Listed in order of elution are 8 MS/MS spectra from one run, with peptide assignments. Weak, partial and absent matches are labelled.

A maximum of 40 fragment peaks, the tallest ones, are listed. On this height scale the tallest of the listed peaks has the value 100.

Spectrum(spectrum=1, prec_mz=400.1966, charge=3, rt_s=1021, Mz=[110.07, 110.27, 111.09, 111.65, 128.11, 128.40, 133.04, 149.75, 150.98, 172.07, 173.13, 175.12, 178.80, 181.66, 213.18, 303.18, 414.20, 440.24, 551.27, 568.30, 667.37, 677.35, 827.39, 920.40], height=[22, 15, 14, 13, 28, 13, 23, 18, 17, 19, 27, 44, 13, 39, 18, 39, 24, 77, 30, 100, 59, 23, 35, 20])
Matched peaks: 110.07 is imm. H | 133.04 is imm. C(cam) | 172.07 is internal GN | 173.13 is a2+ | 175.12 is y1+ | 303.18 is y2+ | 414.20 is y6++ | 440.24 is y3+ | 551.27 is y4-NH3+ | 568.30 is y4+ | 667.37 is y5+ | 827.39 is y6+
Peptide call: VTGNC[Carbamidomethyl]VQHQR, very strong
Calculated mass: 1197.5673 Da; Share of listed intensity explained: 68%; Measured neutral mass: 1197.568 Da

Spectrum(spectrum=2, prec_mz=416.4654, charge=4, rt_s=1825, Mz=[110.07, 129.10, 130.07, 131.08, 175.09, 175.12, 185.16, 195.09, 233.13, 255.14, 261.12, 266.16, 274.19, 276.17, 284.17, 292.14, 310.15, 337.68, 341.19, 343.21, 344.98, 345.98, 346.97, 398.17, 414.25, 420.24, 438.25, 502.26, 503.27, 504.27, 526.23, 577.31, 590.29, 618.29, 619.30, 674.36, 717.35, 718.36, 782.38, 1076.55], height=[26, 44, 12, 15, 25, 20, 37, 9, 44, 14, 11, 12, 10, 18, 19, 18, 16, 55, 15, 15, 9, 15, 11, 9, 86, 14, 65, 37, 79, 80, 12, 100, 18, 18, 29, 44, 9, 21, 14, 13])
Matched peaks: 110.07 is imm. H | 129.10 is y1-H2O+ | 175.09 is a2+ | 266.16 is y2-H2O+ | 276.17 is y5++ | 284.17 is y2+ | 341.19 is y3+ | 420.24 is y4-H2O+ | 438.25 is y4+ | 1076.55 is y11+
Peptide call: MAQGAKPGEGGQLPGHK, strong
Calculated mass: 1661.8308 Da; Share of listed intensity explained: 23%; Measured neutral mass: 1661.832 Da

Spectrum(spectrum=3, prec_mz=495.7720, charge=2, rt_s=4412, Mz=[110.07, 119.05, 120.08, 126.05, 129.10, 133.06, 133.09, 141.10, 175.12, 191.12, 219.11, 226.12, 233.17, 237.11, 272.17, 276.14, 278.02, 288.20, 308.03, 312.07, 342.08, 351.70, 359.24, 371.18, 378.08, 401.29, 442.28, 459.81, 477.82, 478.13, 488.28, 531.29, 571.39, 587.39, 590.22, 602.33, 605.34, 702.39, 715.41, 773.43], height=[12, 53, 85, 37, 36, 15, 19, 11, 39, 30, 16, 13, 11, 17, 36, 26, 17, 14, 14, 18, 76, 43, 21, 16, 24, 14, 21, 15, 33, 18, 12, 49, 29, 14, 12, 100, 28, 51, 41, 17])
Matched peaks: 120.08 is imm. F | 175.12 is y1+ | 276.14 is b3+ | 288.20 is y2+ | 359.24 is y3+ | 531.29 is y5+ | 602.33 is y6+ | 715.41 is y7+
Peptide call: AGFLAGDALR, very strong
Calculated mass: 989.5294 Da; Share of listed intensity explained: 33%; Measured neutral mass: 989.529 Da
Likely co-fragmented peptide: AFAPYGLPR [z=2] - 219.11 is b2+ | 272.17 is y2+ | 442.28 is y4+ | 605.34 is y5+ | 702.39 is y6+ | 773.43 is y7+

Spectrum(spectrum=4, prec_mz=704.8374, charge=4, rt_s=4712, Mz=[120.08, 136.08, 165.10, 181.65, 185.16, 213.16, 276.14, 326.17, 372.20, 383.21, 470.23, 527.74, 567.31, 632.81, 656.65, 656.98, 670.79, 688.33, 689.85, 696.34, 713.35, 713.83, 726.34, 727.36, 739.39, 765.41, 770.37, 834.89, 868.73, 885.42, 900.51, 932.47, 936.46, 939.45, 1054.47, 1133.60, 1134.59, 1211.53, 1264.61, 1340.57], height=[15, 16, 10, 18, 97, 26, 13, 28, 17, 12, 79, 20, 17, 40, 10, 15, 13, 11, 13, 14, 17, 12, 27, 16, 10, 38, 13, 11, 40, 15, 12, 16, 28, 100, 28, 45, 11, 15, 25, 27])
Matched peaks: 185.16 is a2+ | 213.16 is b2+ | 326.17 is internal PLD | 372.20 is internal SAGR | 470.23 is y8++ | 527.74 is y9++ | 632.81 is y11++ | 688.33 is y12-H2O++ | 713.35 is y6+ | 868.73 is y23+++ | 939.45 is y8+ | 1054.47 is y9+ | 1264.61 is y11+
Peptide call: VISAGRPPC[Carbamidomethyl]PLC[Carbamidomethyl]DEPLDPEGHIC[Carbamidomethyl]AR, weak
Measured neutral mass: 2815.320 Da

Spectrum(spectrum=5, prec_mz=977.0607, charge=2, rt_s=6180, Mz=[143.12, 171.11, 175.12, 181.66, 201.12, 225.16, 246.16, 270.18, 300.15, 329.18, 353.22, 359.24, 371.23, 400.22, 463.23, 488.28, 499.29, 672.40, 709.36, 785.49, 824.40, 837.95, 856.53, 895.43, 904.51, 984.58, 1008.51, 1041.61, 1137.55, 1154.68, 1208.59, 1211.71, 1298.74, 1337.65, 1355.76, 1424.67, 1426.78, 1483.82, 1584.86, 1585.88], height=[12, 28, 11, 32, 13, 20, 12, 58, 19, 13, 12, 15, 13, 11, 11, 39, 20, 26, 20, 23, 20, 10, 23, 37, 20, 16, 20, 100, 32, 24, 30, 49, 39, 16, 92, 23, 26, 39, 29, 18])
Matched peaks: 143.12 is a2+ | 171.11 is b2+ | 175.12 is y1+ | 201.12 is internal VT | 246.16 is y2+ | 270.18 is b3+ | 329.18 is internal VTGA | 359.24 is y3+ | 488.28 is y4+ | 672.40 is y6+ | 785.49 is y7+ | 856.53 is y8+ | 984.58 is y9+ | 1041.61 is y10+ | 1154.68 is y11+ | 1211.71 is y12+ | 1298.74 is y13+ | 1355.76 is y14+ | 1426.78 is y15+ | 1483.82 is y16+ | 1584.86 is y17+
Peptide call: VAVVTGAGSGIGQALAIELAR, very strong
Calculated mass: 1952.1055 Da; Share of listed intensity explained: 64%; Measured neutral mass: 1952.107 Da
Likely co-fragmented peptide: ADIVMSEAEIADFVNSSR [z=2] - 300.15 is b3+ | 463.23 is y4+ | 895.43 is y8+ | 1008.51 is y9+ | 1137.55 is y10+ | 1208.59 is y11+ | 1424.67 is y13+

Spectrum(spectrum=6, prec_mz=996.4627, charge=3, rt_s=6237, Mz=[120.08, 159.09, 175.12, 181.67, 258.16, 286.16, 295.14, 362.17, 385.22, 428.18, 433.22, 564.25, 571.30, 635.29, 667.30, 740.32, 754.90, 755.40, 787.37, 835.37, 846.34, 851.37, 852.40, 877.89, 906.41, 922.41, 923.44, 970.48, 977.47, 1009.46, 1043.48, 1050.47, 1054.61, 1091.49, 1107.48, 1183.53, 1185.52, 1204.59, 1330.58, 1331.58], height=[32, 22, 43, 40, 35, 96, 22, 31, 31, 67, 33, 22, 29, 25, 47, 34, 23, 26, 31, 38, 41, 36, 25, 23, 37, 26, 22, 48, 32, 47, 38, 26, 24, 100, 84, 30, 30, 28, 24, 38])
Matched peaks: 159.09 is imm. W | 175.12 is y1+ | 258.16 is a2+ | 286.16 is b2+ | 385.22 is b3+ | 428.18 is internal PGASD | 433.22 is y4+ | 564.25 is y5+ | 571.30 is b4+ | 635.29 is y6+ | 667.30 is y13-H2O++ | 835.37 is y8+ | 906.41 is y9+ | 970.48 is b8+ | 1009.46 is y21++ | 1091.49 is y11+ | 1204.59 is y12+
Peptide call: VWVWSPTNPGASDPAAM[Oxidation]IGQAAEAMGNSR, strong
Calculated mass: 2986.3702 Da; Share of listed intensity explained: 50%; Measured neutral mass: 2986.366 Da

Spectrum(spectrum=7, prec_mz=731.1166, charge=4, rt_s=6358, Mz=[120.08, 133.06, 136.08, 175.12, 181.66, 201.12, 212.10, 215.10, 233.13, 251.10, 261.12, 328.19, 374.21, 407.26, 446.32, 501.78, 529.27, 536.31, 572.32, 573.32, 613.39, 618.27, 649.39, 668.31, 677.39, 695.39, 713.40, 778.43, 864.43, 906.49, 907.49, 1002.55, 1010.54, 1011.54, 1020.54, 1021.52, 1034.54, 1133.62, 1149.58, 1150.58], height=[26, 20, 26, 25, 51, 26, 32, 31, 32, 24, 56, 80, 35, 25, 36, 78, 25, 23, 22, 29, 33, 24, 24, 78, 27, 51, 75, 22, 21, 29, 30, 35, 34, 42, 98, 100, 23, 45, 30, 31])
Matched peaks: 136.08 is imm. Y | 175.12 is y1+ | 529.27 is y5+ | 907.49 is b9+
Peptide call: DGVIPPTLNYETPDPEIDLDVVAGEPR, weak
Measured neutral mass: 2920.437 Da

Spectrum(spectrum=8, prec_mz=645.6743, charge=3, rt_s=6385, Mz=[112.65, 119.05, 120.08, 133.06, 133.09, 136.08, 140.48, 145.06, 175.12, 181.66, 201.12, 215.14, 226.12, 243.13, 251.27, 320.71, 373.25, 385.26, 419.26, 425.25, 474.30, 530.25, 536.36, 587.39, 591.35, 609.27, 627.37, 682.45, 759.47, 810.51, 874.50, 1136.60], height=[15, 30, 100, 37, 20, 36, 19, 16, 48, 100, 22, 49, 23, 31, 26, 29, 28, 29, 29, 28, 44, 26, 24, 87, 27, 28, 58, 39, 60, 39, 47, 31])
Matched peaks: 120.08 is imm. F | 175.12 is y1+ | 201.12 is internal VT | 215.14 is a2+ | 243.13 is b2+ | 320.71 is y6-H2O++ | 373.25 is y3+ | 474.30 is y4+ | 587.39 is y5+ | 759.47 is y7+ | 874.50 is y8+ | 1136.60 is y10+
Peptide call: ELVTDAGLDFDTALTVVR, strong
Calculated mass: 1933.9997 Da; Share of listed intensity explained: 47%; Measured neutral mass: 1934.001 Da

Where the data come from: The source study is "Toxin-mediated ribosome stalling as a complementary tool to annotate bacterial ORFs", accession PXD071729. The sample was obtained from Mycobacterium tuberculosis H37Rv. Proteins were subjected to digestion with trypsin. The spectra were recorded on Orbitrap Eclipse.